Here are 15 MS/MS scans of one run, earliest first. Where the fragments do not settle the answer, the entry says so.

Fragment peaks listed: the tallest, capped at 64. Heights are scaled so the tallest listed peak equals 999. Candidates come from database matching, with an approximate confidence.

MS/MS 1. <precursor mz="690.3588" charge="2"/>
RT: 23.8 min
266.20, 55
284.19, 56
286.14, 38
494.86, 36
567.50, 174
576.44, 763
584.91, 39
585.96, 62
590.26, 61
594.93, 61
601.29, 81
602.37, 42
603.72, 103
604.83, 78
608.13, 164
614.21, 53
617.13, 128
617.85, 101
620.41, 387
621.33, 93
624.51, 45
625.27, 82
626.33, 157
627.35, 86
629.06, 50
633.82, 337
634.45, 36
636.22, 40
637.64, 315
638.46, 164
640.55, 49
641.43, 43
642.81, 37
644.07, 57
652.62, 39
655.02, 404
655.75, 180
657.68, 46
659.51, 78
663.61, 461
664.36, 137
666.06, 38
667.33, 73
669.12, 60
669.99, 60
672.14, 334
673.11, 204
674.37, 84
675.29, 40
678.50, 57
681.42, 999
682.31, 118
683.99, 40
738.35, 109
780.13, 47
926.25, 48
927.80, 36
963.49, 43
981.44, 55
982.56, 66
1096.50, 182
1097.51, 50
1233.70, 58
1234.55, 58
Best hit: IN[Deamidated]GLNEHFAVHK (confidence 0.98)
Precursor error: +2.7 ppm | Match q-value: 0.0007 | Protein: Small ribosomal subunit protein uS15 (rpsO, A0A0U2MFP4) | Species: Eubacterium limosum | Stretches of unproven order: N5-E6, A9-V10
Identified fragments: 284.19 -> y2 +HK, 601.29 -> y5 +FAV, 738.35 -> y6 +H, 981.44 -> y8 +NE, 576.44 -> y10++ +GL, 633.82 -> y11++ +N[Deamidated], 286.14 -> b3 +IN[Deamidated]G, 926.25 -> b8, 1096.50 -> b10 +AV, 1233.70 -> b11 +H, 266.20 -> y2-H2O, 963.49 -> y8-H2O, 567.50 -> y10-H2O++, 625.27 -> b6-NH3, 681.42 -> precursor-H2O++, 602.37 -> y5 isotope, 1097.51 -> b10 isotope

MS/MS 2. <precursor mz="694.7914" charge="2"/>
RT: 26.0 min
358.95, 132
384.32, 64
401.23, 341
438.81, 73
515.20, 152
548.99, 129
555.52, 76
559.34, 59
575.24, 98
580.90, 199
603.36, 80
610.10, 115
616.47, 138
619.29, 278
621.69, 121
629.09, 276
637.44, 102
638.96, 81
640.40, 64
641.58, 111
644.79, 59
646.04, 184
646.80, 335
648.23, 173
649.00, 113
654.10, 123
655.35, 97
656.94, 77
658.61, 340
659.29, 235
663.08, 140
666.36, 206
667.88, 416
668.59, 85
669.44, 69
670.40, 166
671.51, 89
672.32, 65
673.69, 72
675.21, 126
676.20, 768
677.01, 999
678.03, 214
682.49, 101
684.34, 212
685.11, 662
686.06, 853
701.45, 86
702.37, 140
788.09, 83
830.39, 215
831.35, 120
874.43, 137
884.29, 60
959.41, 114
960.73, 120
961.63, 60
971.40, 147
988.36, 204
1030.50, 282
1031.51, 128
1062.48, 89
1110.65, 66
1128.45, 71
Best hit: DN[Deamidated]GAAEEWNPER (confidence 0.95)
Precursor error: +3.0 ppm | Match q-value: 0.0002 | Stretches of unproven order: N2-A4, P10-R12
Identified fragments: 401.23 -> y3 +PER, 515.20 -> y4 +N, 701.45 -> y5 +W, 830.39 -> y6 +E, 959.41 -> y7 +E, 1030.50 -> y8 +A, 637.44 -> y11++ +N[Deamidated]GA, 559.34 -> b6, 874.43 -> b8 +EW, 988.36 -> b9 +N, 384.32 -> y3-NH3, 684.34 -> y5-NH3, 971.40 -> b9-NH3, 686.06 -> precursor-H2O++, 831.35 -> y6 isotope, 1031.51 -> y8 isotope

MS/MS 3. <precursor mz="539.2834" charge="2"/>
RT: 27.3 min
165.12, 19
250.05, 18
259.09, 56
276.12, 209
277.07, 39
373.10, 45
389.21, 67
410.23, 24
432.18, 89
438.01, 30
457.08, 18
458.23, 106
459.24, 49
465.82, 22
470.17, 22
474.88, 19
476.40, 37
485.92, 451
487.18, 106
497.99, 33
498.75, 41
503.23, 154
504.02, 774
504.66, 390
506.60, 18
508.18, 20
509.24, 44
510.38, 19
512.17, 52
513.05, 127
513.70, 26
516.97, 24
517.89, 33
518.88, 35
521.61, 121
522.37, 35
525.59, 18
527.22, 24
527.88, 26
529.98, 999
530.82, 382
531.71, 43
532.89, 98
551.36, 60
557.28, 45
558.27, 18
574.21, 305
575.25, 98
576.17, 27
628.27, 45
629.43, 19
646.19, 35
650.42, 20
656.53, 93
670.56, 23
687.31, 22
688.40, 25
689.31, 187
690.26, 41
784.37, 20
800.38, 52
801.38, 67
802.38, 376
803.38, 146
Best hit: Q[Deamidated]FNIAAGVEK (confidence 0.98)
Precursor error: +1.9 ppm | Stretches of unproven order: Q1-F2, G7-V8, E9-K10
Identified fragments: 276.12 -> y2 +EK, 432.18 -> y4 +GV, 503.23 -> y5 +A, 574.21 -> y6 +A, 687.31 -> y7 +I, 801.38 -> y8 +N, 504.02 -> b4, 575.25 -> b5 +A, 646.19 -> b6 +A, 802.38 -> b8 +GV, 373.10 -> b3-H2O, 487.18 -> b4-NH3, 628.27 -> b6-H2O, 529.98 -> precursor-H2O++, 576.17 -> b5 isotope, 629.43 -> b6-H2O isotope, 803.38 -> b8 isotope

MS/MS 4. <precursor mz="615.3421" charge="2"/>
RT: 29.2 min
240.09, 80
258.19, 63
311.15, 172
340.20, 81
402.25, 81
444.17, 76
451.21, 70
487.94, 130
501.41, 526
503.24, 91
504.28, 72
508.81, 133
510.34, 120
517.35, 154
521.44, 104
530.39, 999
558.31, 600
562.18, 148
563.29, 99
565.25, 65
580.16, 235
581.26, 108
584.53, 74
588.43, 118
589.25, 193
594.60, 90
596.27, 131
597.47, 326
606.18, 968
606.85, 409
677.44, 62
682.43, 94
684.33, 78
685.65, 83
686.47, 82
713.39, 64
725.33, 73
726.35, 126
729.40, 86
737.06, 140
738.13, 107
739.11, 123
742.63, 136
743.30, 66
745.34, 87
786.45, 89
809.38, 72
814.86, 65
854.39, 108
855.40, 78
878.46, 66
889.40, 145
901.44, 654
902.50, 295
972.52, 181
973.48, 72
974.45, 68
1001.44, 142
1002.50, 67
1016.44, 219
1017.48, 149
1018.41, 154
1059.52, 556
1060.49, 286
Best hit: AVSAN[Deamidated]GLVDALAK (confidence 0.99)
Precursor error: +2.7 ppm | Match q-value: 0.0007 | Stretches of unproven order: A1-V2, L7-V8, A10-K13
Identified fragments: 402.25 -> y4, 517.35 -> y5 +D, 729.40 -> y7 +LV, 786.45 -> y8 +G, 901.44 -> y9 +N[Deamidated], 451.21 -> y9++, 972.52 -> y10 +A, 1059.52 -> y11 +S, 530.39 -> y11++, 258.19 -> b3 +AVS, 444.17 -> b5 +AN[Deamidated], 713.39 -> b8 +GLV, 240.09 -> b3-H2O, 311.15 -> b4-H2O, 596.27 -> b7-H2O, 606.18 -> precursor-H2O++, 902.50 -> y9 isotope, 973.48 -> y10 isotope, 1060.49 -> y11 isotope

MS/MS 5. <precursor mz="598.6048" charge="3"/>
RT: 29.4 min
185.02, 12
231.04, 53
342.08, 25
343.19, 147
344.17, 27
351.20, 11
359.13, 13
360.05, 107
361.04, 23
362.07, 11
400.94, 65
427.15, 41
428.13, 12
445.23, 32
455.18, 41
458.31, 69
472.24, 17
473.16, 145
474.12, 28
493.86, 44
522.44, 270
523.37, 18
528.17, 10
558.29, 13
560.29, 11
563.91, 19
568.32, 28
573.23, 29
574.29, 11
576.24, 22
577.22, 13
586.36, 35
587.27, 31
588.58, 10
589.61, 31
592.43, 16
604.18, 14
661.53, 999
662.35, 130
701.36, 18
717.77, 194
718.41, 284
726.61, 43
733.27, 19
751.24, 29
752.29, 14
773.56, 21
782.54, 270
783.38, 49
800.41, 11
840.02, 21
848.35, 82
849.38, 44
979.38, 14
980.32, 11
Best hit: N[Deamidated]DEIMFGADVKDDPAR (confidence 0.98)
Precursor error: -0.7 ppm | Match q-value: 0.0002 | Stretches of unproven order: M5-F6, A8-K11, P14-R16
Identified fragments: 343.19 -> y3 +PAR, 573.23 -> y5 +DD, 493.86 -> y9++, 522.44 -> y10++ +G, 661.53 -> y12++ +MF, 782.54 -> y14++ +EI, 840.02 -> y15++ +D, 231.04 -> b2 +N[Deamidated]D, 360.05 -> b3 +E, 473.16 -> b4 +I, 751.24 -> b6 +MF, 342.08 -> b3-H2O, 455.18 -> b4-H2O, 576.24 -> a5, 361.04 -> b3 isotope, 474.12 -> b4 isotope, 574.29 -> y5 isotope, 752.29 -> b6 isotope

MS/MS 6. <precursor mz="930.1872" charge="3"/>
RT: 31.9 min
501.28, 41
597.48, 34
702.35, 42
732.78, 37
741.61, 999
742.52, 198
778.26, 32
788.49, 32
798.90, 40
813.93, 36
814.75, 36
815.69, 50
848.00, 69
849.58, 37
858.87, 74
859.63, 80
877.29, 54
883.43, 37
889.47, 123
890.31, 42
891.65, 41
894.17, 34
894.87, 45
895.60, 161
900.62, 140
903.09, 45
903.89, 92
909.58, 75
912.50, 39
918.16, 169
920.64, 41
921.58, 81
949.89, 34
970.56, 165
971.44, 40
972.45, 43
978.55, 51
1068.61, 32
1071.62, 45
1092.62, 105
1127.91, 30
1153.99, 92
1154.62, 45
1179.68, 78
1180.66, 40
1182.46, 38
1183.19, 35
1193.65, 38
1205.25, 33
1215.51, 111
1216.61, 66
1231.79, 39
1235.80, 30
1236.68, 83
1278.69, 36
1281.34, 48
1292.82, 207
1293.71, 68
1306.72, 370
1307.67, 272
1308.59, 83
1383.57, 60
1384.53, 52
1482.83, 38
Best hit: ILVVGPVKEEELPPESTPENTVLIGK via the M+1 peak (confidence 0.99)
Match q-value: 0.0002 | Stretches of unproven order: V4-G5, P6-E11, P13-S16, P18-V22, G25-K26
Identified fragments: 970.56 -> y9, 1071.62 -> y10 +T, 741.61 -> y14++, 1153.99 -> y21++, 1231.79 -> y23++ +VG, 1281.34 -> y24++ +V, 1193.65 -> b11, 1306.72 -> b12 +L, 909.58 -> b17++, 1179.68 -> b22++, 1292.82 -> b24++ +LI, 918.16 -> y17-H2O++, 1482.83 -> b14-H2O, 900.62 -> b17-H2O++, 971.44 -> y9 isotope, 1307.67 -> b12 isotope

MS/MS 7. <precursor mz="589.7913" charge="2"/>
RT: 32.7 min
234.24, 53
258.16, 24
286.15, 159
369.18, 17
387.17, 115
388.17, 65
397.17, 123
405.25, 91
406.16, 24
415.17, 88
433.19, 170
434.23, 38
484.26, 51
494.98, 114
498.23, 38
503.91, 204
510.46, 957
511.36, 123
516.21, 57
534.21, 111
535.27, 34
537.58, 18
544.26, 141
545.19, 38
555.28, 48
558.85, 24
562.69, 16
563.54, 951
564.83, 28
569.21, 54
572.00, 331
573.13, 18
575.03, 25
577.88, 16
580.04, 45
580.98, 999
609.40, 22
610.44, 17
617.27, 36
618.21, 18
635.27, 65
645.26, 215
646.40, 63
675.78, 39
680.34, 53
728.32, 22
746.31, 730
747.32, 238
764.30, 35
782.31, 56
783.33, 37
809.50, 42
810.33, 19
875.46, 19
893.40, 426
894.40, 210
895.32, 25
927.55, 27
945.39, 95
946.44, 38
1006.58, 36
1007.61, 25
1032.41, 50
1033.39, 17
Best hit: GN[Deamidated]LFTTFYSK (confidence 0.98)
Precursor error: +2.1 ppm | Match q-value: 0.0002 | Protein: Trimethylamine methyltransferase (B2M23_02255, A0AAC9QRJ9) | Species: Eubacterium limosum | Stretches of unproven order: G1-N2
Identified fragments: 234.24 -> y2 +SK, 397.17 -> y3 +Y, 544.26 -> y4 +F, 645.26 -> y5 +T, 746.31 -> y6 +T, 893.40 -> y7 +F, 1006.58 -> y8 +L, 503.91 -> y8++, 286.15 -> b3 +GN[Deamidated]L, 433.19 -> b4 +F, 534.21 -> b5 +T, 635.27 -> b6 +T, 782.31 -> b7 +F, 945.39 -> b8 +Y, 1032.41 -> b9 +S, 728.32 -> y6-H2O, 415.17 -> b4-H2O, 516.21 -> b5-H2O, 617.27 -> b6-H2O, 764.30 -> b7-H2O, 258.16 -> a3, 405.25 -> a4, 580.98 -> precursor-H2O++, 434.23 -> b4 isotope, 535.27 -> b5 isotope, 545.19 -> y4 isotope, 646.40 -> y5 isotope, 747.32 -> y6 isotope, 894.40 -> y7 isotope, 946.44 -> b8 isotope, 1007.61 -> y8 isotope, 1033.39 -> b9 isotope

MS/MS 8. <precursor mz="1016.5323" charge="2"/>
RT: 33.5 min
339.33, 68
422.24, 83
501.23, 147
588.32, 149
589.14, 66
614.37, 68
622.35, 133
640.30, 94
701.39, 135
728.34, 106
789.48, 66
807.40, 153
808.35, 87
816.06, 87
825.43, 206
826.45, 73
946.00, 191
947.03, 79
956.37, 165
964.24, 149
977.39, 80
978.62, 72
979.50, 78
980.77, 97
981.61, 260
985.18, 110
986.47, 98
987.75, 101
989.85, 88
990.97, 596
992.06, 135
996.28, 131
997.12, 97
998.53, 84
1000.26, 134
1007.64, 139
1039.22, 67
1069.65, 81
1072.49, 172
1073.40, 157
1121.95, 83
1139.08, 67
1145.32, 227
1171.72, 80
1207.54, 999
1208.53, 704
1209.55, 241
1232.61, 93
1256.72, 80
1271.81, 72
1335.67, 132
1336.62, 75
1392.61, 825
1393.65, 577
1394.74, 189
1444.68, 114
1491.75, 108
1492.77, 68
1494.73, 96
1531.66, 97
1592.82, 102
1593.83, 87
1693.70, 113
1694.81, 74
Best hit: PQITTVGQPMYDIGAIATR (confidence 0.99)
Precursor error: +2.0 ppm | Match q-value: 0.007 | Stretches of unproven order: P1-I3, P9-M10, Y11-D12, G14-R19
Identified fragments: 588.32 -> y6, 701.39 -> y7 +I, 979.50 -> y9 +YD, 1207.54 -> y11 +PM, 1335.67 -> y12 +Q, 1392.61 -> y13 +G, 1491.75 -> y14 +V, 1592.82 -> y15 +T, 1693.70 -> y16 +T, 339.33 -> b3 +PQI, 640.30 -> b6 +TTV, 825.43 -> b8 +GQ, 1444.68 -> b13, 422.24 -> b4-H2O, 622.35 -> b6-H2O, 807.40 -> b8-H2O, 1007.64 -> precursor-H2O++, 589.14 -> y6 isotope, 826.45 -> b8 isotope, 1208.53 -> y11 isotope, 1336.62 -> y12 isotope, 1393.65 -> y13 isotope, 1492.77 -> y14 isotope, 1593.83 -> y15 isotope, 1694.81 -> y16 isotope

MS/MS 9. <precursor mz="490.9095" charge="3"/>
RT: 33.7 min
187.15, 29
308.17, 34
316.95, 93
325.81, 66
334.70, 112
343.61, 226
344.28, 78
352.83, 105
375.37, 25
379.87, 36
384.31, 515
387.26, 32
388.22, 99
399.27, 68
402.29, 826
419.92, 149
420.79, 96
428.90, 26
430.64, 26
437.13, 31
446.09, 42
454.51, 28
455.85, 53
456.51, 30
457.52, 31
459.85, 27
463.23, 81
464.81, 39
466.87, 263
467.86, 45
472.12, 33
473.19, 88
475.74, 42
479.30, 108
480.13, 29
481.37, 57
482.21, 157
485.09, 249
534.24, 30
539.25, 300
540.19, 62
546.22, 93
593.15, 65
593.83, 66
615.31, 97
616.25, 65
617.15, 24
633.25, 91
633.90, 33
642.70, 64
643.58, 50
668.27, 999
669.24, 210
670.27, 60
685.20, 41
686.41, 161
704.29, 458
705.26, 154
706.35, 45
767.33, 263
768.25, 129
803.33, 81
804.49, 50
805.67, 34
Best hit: N[Deamidated]AVLFSAVEDNYK (confidence 0.98)
Precursor error: +1.9 ppm | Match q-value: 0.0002 | Protein: Acetyl-CoA decarbonylase/synthase complex subunit delta (acsD, A0AAC9QTQ6) | Species: Eubacterium limosum | Stretches of unproven order: N1-A2, V3-L4, D10-K13
Identified fragments: 539.25 -> y4, 668.27 -> y5 +E, 334.70 -> y5++, 767.33 -> y6 +V, 384.31 -> y6++, 419.92 -> y7++ +A, 463.23 -> y8++ +S, 187.15 -> b2 +N[Deamidated]A, 399.27 -> b4 +VL, 546.22 -> b5 +F, 633.25 -> b6 +S, 704.29 -> b7 +A, 352.83 -> b7++, 803.33 -> b8 +V, 402.29 -> b8++, 466.87 -> b9++ +E, 615.31 -> b6-H2O, 343.61 -> b7-H2O++, 485.09 -> precursor-H2O+++, 540.19 -> y4 isotope, 669.24 -> y5 isotope, 705.26 -> b7 isotope, 768.25 -> y6 isotope, 804.49 -> b8 isotope

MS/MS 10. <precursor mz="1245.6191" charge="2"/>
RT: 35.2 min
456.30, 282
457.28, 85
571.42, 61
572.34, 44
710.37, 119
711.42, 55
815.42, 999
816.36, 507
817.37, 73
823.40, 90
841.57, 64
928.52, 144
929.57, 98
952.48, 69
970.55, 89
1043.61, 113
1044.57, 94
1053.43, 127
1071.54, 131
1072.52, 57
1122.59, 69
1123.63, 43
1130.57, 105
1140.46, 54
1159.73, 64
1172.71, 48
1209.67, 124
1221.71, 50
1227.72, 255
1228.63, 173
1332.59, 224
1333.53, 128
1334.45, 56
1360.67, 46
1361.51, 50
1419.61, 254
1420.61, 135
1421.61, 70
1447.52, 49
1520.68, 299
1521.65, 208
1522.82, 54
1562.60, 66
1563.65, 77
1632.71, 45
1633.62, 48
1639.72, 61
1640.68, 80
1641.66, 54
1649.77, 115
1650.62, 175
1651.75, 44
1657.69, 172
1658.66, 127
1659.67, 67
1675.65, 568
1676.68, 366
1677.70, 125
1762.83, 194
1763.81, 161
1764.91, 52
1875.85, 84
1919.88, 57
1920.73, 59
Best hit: EQAASQILETSSN[Deamidated]SDLPFDPIVK (confidence 0.95)
Precursor error: +2.5 ppm | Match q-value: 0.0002 | Stretches of unproven order: E1-Q6, S12-N13, P17-F18, P20-K23
Identified fragments: 456.30 -> y4, 571.42 -> y5 +D, 815.42 -> y7 +PF, 928.52 -> y8 +L, 1043.61 -> y9 +D, 1130.57 -> y10 +S, 1332.59 -> y12 +SN[Deamidated], 1419.61 -> y13 +S, 1520.68 -> y14 +T, 1649.77 -> y15 +E, 1762.83 -> y16 +L, 1875.85 -> y17 +I, 841.57 -> b8, 970.55 -> b9 +E, 1071.54 -> b10 +T, 1360.67 -> b13 +SSN[Deamidated], 1447.52 -> b14 +S, 1562.60 -> b15 +D, 1675.65 -> b16 +L, 1919.88 -> b18 +PF, 1632.71 -> y15-NH3, 823.40 -> b8-H2O, 952.48 -> b9-H2O, 1053.43 -> b10-H2O, 1140.46 -> b11-H2O, 1657.69 -> b16-H2O, 710.37 -> b7-H2O or y13++, 457.28 -> y4 isotope, 816.36 -> y7 isotope, 929.57 -> y8 isotope, 1044.57 -> y9 isotope, 1072.52 -> b10 isotope, 1333.53 -> y12 isotope, 1361.51 -> b13 isotope, 1420.61 -> y13 isotope, 1521.65 -> y14 isotope, 1563.65 -> b15 isotope, 1633.62 -> y15-NH3 isotope, 1676.68 -> b16 isotope, 1763.81 -> y16 isotope, 1920.73 -> b18 isotope

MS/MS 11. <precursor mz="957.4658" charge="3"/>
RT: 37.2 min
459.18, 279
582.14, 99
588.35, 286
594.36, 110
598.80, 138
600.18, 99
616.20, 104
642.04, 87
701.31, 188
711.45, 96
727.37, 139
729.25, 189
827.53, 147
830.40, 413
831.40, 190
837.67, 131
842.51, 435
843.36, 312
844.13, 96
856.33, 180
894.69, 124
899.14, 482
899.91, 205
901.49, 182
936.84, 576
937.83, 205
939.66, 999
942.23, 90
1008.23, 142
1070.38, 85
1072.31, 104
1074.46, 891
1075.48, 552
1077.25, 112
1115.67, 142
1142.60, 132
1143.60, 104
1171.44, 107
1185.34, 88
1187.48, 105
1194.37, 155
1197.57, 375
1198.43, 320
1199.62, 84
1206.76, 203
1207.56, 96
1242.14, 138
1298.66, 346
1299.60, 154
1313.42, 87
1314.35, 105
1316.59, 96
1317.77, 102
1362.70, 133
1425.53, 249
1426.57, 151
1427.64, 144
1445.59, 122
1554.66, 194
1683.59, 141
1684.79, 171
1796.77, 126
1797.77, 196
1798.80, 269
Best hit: IQEIQDEVNQDIEELN[Deamidated]EELEALQK (confidence 0.95)
Precursor error: +1.4 ppm | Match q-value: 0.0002 | Stretches of unproven order: I1-I4, Q5-D6, V8-N9, D11-I12, N16-E17, A21-L22
Identified fragments: 459.18 -> y4, 588.35 -> y5 +E, 701.31 -> y6 +L, 830.40 -> y7 +E, 1074.46 -> y9 +N[Deamidated]E, 1187.48 -> y10 +L, 1316.59 -> y11 +E, 1445.59 -> y12 +E, 837.67 -> y14++ +DI, 901.49 -> y15++ +Q, 1008.23 -> y17++ +VN, 1072.31 -> y18++ +E, 1194.37 -> y20++ +QD, 727.37 -> b6, 856.33 -> b7 +E, 1425.53 -> b12, 1554.66 -> b13 +E, 1683.59 -> b14 +E, 842.51 -> b14++, 1796.77 -> b15 +L, 899.14 -> b15++, 1206.76 -> b20++, 1298.66 -> b22++ +AL, 1362.70 -> b23++ +Q, 594.36 -> y10++ or b5-H2O, 1197.57 -> b10 or b20-H2O++, 831.40 -> y7 isotope, 1075.48 -> y9 isotope, 1426.57 -> b12 isotope, 1684.79 -> b14 isotope

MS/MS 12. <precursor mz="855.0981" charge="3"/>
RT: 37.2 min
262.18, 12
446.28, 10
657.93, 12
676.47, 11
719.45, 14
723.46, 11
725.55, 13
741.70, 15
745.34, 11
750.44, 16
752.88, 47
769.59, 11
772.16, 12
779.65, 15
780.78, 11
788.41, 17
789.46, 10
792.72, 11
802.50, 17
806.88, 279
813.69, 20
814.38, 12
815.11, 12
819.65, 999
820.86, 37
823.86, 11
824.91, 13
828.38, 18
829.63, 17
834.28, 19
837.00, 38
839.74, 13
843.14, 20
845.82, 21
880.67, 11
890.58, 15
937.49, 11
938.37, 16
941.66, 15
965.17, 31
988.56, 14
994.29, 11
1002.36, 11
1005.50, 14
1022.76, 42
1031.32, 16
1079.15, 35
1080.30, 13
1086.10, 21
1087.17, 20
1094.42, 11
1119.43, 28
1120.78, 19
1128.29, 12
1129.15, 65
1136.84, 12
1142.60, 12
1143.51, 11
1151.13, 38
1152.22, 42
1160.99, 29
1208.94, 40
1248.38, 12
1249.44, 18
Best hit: IKPMVGDFVEVVENDSDELAIDK via the M+1 peak (confidence 0.99)
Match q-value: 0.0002 | Stretches of unproven order: I1-K2, P3-E13, N14-D15, S16-I21
Identified fragments: 1119.43 -> y10, 1160.99 -> y21++, 837.00 -> b15++, 1151.13 -> b21++, 1208.94 -> b22++ +D, 1152.22 -> y21-H2O++

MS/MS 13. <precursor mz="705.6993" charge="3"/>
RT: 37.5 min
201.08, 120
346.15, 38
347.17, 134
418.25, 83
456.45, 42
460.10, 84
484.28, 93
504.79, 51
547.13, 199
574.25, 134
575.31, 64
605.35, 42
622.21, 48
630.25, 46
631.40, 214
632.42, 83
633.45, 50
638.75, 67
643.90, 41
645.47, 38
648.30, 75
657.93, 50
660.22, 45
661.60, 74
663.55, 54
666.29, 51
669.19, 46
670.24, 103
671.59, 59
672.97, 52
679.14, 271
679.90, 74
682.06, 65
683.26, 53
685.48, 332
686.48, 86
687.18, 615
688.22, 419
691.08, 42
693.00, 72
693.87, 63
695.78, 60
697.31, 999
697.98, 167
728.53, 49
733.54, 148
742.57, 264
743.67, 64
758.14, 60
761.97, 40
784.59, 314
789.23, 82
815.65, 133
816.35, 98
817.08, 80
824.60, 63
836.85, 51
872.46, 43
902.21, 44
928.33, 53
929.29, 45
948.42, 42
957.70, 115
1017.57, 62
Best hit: AELGLFPGQALDLEIEQDR via the M+1 peak (confidence 0.99)
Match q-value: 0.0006 | Protein: SpoVT-AbrB domain-containing protein (B2M23_05270, A0AAC9QSY8) | Species: Eubacterium limosum | Stretches of unproven order: A1-E2, L3-G4, G8-L11, D12-L13, Q17-R19
Identified fragments: 418.25 -> y3 +QDR, 547.13 -> y4 +E, 660.22 -> y5 +I, 789.23 -> y6 +E, 1017.57 -> y8 +DL, 742.57 -> y13++, 816.35 -> y14++ +F, 872.46 -> y15++ +L, 957.70 -> y17++ +LG, 201.08 -> b2 +AE, 484.28 -> b5 +LGL, 631.40 -> b6 +F, 728.53 -> b7 +P, 663.55 -> b13++, 784.59 -> b15++ +EI, 733.54 -> y13-H2O++, 632.42 -> b6 isotope

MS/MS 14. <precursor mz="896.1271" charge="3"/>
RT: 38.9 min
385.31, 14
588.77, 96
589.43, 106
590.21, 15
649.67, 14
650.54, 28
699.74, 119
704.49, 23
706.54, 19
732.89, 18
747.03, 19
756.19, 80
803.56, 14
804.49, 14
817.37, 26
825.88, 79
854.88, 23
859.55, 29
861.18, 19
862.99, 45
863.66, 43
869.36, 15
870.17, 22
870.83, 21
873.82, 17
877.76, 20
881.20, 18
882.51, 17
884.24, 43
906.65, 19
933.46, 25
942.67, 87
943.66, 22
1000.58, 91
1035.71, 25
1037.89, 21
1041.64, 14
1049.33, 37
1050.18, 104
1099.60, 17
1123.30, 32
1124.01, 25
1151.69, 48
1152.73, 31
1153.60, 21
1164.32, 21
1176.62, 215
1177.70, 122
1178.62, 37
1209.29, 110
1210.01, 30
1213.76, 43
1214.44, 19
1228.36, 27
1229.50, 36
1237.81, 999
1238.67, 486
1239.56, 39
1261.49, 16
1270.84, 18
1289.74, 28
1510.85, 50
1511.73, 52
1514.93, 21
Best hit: VIGN[Deamidated]GFVDIHTQDIPFDISDLEIK (confidence 0.99)
Precursor error: +2.1 ppm | Protein: DNA-directed RNA polymerase subunit beta (rpoB, A0AAC9W5P9) | Species: Eubacterium limosum | Stretches of unproven order: V1-I2, V7-D8, I9-D13, P15-I18, S19-K24
Identified fragments: 704.49 -> y6, 1176.62 -> y10, 588.77 -> y10++, 1289.74 -> y11 +I, 942.67 -> y16++, 1123.30 -> y19++ +FVD, 1151.69 -> y20++ +G, 1209.29 -> y21++ +N[Deamidated], 1237.81 -> y22++ +G, 589.43 -> b6, 699.74 -> b13++, 1510.85 -> b14 +I, 756.19 -> b14++, 1514.93 -> y13-H2O, 1177.70 -> y10 isotope, 1511.73 -> b14 isotope

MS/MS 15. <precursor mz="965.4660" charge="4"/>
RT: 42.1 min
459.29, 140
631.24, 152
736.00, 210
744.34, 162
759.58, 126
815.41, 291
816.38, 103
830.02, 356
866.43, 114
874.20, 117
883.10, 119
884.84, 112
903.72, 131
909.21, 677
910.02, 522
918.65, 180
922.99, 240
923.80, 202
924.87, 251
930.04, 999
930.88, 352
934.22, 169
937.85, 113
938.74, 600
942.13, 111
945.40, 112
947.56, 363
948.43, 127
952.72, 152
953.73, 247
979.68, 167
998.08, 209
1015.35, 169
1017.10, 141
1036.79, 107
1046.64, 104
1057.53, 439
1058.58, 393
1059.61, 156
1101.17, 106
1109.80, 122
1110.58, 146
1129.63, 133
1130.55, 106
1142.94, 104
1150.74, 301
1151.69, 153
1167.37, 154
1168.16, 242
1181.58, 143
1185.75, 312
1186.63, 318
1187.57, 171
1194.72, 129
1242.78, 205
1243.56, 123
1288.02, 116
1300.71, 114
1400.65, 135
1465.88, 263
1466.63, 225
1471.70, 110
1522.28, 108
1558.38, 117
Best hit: AVENVNYMAEHLVGMDALDQVALDEAMIAIDGTPNK via the M+1 peak (confidence 0.80)
Identified fragments: 459.29 -> y4, 631.24 -> y6 +DG, 744.34 -> y7 +I, 815.41 -> y8 +A, 1194.72 -> y23++, 736.00 -> b13++, 830.02 -> b15++ +GM, 922.99 -> b17++ +DA, 979.68 -> b18++ +L, 1150.74 -> b21++ +DQV, 1242.78 -> b23++ +AL, 1465.88 -> b27++, 1522.28 -> b28++ +I, 1185.75 -> y23-H2O++ or b22++, 816.38 -> y8 isotope

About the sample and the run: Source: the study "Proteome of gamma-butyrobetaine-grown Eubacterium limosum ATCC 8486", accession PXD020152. The origin of the sample is Eubacterium limosum. Proteome of Eubacterium limosum grown on gamma-butyrobetaine to identify enzymes for its demethylation. Four biological replicate cultures were analyzed; comparison to lactate-grown cells comes from earlier datasets. Sample conditions: strain: ATCC 8486; genome: CP019962.1; material: cells; treatment: gamma-butyrobetaine as growth substrate; dose: 50 mM; medium: defined anaerobic low salt medium. Proteins were subjected to digestion with trypsin. Acquisition was done on Orbitrap Fusion. Low-resolution MS/MS; allow 0.5 m/z on fragment masses.